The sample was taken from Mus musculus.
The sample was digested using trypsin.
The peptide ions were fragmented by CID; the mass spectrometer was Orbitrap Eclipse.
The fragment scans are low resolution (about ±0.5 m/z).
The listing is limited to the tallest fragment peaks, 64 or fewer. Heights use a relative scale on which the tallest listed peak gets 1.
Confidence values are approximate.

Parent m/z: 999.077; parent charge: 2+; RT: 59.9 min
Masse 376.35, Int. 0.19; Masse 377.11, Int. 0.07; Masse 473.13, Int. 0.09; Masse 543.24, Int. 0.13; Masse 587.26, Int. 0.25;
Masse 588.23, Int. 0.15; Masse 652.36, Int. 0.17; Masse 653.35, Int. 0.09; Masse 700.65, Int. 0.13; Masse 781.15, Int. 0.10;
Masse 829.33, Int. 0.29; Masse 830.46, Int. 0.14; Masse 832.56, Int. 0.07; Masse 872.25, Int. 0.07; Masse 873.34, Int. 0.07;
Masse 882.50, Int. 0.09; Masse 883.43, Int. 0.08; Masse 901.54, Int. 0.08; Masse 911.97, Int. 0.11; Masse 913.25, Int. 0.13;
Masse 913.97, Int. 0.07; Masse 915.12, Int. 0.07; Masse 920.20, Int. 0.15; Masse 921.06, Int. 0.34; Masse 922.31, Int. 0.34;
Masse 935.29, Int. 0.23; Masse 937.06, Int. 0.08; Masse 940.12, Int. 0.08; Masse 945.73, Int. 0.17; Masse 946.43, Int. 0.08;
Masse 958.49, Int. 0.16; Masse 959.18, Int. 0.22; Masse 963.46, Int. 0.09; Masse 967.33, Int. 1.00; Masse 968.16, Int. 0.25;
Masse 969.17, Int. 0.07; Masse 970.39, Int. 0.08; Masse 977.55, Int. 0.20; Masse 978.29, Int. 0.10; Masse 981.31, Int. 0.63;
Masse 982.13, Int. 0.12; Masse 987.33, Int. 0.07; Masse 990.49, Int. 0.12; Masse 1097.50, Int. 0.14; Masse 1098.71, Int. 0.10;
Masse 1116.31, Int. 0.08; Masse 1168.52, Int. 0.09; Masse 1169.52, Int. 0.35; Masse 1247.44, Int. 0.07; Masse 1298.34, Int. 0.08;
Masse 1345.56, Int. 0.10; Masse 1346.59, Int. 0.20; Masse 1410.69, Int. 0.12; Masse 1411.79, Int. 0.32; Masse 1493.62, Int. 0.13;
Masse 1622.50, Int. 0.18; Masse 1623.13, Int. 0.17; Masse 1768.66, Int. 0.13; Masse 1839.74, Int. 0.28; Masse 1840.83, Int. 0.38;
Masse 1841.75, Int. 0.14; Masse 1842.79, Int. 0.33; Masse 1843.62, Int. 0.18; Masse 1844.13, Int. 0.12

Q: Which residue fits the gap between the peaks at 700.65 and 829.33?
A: A difference of 128.68 is observed; it matches glutamate (E), residue mass 129.04.

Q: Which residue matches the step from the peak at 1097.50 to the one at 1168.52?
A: The two peaks differ by 71.02; this matches alanine (A), residue mass 71.04.

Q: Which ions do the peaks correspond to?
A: 829.33 b3+, 587.26 b1+, 376.35 y1+, 652.36 y3+, 830.46 b3+ M+1, 1097.50 y7+, 700.65 b2+, 1410.69 y10+, 1345.56 b8+, 781.15 y4+, 653.35 y3+ M+1, 882.50 y5+ or b4-H2O+, 1168.52 y8+, 970.39 b5-NH3+, 987.33 b5+

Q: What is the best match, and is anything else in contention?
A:
1. [+229.1629]-K[+229.1629]IEASQTEFEK[+229.1629] (prob. 99%)